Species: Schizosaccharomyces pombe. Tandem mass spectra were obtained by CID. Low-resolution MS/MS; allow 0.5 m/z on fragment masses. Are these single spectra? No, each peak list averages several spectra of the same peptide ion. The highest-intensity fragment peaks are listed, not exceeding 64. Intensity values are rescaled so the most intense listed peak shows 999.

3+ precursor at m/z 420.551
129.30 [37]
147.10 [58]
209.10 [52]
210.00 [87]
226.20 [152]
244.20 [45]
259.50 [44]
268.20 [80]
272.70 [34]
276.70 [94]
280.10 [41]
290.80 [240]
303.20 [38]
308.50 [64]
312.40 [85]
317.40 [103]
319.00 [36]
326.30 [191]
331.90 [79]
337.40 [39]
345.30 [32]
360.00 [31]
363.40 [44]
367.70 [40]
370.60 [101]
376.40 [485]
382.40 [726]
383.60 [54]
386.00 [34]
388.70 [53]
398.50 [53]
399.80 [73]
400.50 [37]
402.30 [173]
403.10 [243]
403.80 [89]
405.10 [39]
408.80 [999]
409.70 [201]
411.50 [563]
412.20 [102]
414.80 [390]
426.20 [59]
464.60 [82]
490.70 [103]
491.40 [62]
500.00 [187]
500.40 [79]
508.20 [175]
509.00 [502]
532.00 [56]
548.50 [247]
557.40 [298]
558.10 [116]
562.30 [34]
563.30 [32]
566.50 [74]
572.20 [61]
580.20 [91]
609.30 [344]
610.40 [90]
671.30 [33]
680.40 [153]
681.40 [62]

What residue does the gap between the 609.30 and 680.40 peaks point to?
Measured gap 71.10 versus residue mass 71.04: a match to alanine (A).

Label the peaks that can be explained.
147.10 → y(1)
290.80 → b(5)^2+
326.30 → b(6)^2+
376.40 → b(7)^2+ or y(10)-H2O^3+
382.40 → y(10)^3+
414.80 → precursor-H2O^3+
490.70 → b(9)-H2O^2+
500.00 → b(9)^2+ or y(9)-H2O^2+
508.20 → y(4)
509.00 → y(9)^2+
557.40 → b(10)^2+
580.20 → b(5)
609.30 → y(5)
610.40 → y(5) iso1
680.40 → y(6)
681.40 → y(6) iso1

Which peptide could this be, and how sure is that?
DKAQHATVFDK 0.99